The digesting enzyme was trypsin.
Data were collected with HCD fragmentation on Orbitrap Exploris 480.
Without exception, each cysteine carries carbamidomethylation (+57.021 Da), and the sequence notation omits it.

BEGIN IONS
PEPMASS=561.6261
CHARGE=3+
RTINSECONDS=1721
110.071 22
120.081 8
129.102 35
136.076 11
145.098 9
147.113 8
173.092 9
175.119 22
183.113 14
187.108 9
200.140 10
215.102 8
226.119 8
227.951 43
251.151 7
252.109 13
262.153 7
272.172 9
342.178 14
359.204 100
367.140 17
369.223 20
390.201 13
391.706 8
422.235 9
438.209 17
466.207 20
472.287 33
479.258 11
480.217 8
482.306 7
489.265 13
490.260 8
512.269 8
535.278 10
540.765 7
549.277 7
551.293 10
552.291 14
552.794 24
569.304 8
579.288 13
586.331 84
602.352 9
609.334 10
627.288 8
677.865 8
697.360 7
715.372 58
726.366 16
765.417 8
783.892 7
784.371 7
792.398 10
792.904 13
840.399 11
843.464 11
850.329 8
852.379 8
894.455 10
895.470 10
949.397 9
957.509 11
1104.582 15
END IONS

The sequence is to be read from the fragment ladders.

The precursor's neutral mass is 1681.856 Da, given m/z 561.6261 and charge 3+.

Take water plus a proton (19.018) as the start and read the y series from the C-terminus:
y1 175.119: +156.101 = R
y2 262.153: +87.034 = S
y3 359.204: +97.051 = P
y4 472.287: +113.083 = L/I
y5 586.331: +114.044 = N
y6 715.372: +129.041 = E
y7 843.464: +128.092 = K
y8 957.509: +114.045 = N
y9 1104.582: +147.073 = F
Delta mass, final y ion to intact peptide (MH+): 578.28 = a gap (residues unknown)

b series (read from the N-terminus; start 1.007, a proton):
b2 215.102: +214.095 = a gap (could be D + V, in either order)
b4 466.207: +251.105 = a gap (could be H + N, in either order)
b5 579.288: +113.081 = L/I
b6 726.366: +147.078 = F
b7 840.399: +114.033 = N

Combined: <gap 214.095><gap 251.105>LFNKENLPSR. These steps give only the mass of each gap. L is written for L/I.

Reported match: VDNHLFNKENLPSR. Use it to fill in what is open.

VD weighs 214.095, for the gap of 214.095.
NH weighs 251.102, for the gap of 251.105.
Its calculated mass is 1681.854 Da, and the precursor gives 1681.856.

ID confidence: almost certain
Fragment matches: 175.119 y1 +R; 262.153 y2 +S; 359.204 y3 +P; 472.287 y4 +L; 586.331 y5 +N; 715.372 y6 +E; 843.464 y7 +K; 422.235 y7 2+; 957.509 y8 +N; 479.258 y8 2+; 1104.582 y9 +F; 552.794 y9 2+; 609.334 y10 2+ +L; 677.865 y11 2+ +H; 490.260 y12 3+ +N; 792.398 y13 2+ +D; 215.102 b2 +VD; 466.207 b4 +NH; 579.288 b5 +L; 726.366 b6 +F; 840.399 b7 +N; 549.277 b9 2+ +KE; 342.178 y3-NH3; 569.304 y5-NH3; 697.360 y6-H2O; 783.892 y13-NH3 2+; 540.765 b9-NH3 2+; 187.108 a2; 438.209 a4; 551.293 a5; 251.151 internal HL; 252.109 internal NH; 480.217 internal DNHL; 110.071 immonium H; 120.081 immonium F; 792.904 y13 2+ isotope
Looks chimeric with: QVEYLVNEK (2+), giving 147.113 y1; 390.201 y3; 489.265 y4; 602.352 y5; 765.417 y6; 894.455 y7